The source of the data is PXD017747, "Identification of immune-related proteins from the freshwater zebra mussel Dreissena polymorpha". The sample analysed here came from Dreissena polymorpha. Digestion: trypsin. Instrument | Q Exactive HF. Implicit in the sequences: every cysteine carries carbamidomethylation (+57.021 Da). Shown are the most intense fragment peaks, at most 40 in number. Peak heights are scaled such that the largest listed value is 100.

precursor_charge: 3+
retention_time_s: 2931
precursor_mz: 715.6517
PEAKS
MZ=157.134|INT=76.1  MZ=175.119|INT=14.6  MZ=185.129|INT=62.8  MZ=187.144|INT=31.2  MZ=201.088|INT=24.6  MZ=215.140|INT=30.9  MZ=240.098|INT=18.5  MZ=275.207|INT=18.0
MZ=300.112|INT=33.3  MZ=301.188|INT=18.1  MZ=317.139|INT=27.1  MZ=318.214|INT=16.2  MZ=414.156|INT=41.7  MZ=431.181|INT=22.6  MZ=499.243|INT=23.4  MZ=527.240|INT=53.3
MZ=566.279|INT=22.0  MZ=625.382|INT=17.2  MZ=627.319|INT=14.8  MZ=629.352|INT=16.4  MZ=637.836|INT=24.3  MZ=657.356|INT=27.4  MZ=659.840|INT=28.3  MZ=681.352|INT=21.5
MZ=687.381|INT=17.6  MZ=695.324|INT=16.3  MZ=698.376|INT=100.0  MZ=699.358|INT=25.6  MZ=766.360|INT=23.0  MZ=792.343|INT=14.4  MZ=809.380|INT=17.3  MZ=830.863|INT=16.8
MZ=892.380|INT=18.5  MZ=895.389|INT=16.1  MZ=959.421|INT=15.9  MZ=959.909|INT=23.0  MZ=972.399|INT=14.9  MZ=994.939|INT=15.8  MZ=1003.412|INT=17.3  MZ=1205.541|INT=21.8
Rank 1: no confident match
Neutral mass: 2143.933 Da